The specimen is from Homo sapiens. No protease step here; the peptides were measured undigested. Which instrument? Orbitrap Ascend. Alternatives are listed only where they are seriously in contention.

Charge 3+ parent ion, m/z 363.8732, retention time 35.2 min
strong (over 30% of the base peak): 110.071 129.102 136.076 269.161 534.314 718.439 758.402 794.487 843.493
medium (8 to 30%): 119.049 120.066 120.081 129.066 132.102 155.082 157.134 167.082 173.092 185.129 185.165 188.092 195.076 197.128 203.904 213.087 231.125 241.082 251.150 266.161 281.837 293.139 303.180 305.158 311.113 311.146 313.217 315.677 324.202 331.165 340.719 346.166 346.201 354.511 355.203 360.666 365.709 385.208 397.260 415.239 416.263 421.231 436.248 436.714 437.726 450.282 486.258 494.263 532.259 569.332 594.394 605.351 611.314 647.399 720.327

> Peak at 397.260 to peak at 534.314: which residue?
Observed difference: 137.054. Matching residue: histidine (H). Residue mass: 137.059.

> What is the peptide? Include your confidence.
{"EEIALHKHL": "99%"}

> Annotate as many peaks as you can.
y1 = 132.102, y2 = 269.161, y3 = 397.260, y4 = 534.314, y5 = 647.399, y5 2+ = 324.202, y6 = 718.439, y7 2+ = 416.263, y2-H2O = 251.150, b2-H2O = 241.082, internal-ALHK = 450.282, imm. H = 110.071

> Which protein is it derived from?
Mitogen-activated protein kinase kinase kinase 5 (MAP3K5, Q99683), residues 724 to 732.

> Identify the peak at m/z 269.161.
The ion observed at m/z 269.161 is y2. It represents the last 2 residues (HL), charge 1+.